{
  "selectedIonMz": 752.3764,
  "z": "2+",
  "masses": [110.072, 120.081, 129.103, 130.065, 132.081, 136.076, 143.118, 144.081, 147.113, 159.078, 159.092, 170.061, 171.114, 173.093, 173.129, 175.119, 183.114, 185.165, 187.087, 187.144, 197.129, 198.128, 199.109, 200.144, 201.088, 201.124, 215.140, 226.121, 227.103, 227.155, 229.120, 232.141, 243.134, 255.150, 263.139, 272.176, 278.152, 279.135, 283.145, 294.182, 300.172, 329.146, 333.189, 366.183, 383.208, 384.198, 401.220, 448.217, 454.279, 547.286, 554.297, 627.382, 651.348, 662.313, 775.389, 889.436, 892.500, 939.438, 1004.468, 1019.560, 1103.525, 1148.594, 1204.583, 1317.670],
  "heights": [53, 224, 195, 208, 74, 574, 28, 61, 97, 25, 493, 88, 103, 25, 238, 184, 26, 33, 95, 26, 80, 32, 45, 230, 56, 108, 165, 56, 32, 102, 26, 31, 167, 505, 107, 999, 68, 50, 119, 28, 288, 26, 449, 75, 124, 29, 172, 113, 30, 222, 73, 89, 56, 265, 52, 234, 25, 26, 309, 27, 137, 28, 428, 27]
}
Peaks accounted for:
175.119: y1
232.141: y2
333.189: y3
448.217: y4
547.286: y5
662.313: y6
775.389: y7
889.436: y8
1004.468: y9
1204.583: y11
1317.670: y12
300.172: b2
401.220: b3
383.208: b3-H2O
272.176: a2
159.078: int(TG)
173.129: int(TV-CO)
183.114: int(TV-H2O)
187.144: int(LT-CO)
197.129: int(LT-H2O)
201.124: int(TV)
215.140: int(LT)
229.120: int(ID)
329.146: int(VDN)
159.092: immonium W
Suggested sequence: WLTVDNIDVDTGR (very high)
Molecular formula: C65H102N18O23
Mass error: +1.1 ppm
Explained intensity: 56%
Protein match: Amino acid permease/ SLC12A domain-containing protein (SMACR_07244, A0A8S8ZL25)
Neutral mass: 1502.738 Da
Stretches of unproven order: none

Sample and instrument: Origin (species): Sordaria macrospora. Mycelium grown 3 days in BMM, biotin pulse; lysis, Strep-Tactin affinity capture of biotinylated proteins, SDS-PAGE, in-gel trypsin digestion, C18 StageTips; nanoLC C18 on Q Exactive HF, data-dependent top10 HCD; MaxQuant LFQ. Proteolysis was carried out with trypsin. The instrument used was Q Exactive HF. Processing: isotope clusters collapsed and converted to charge 1; other peaks left as measured.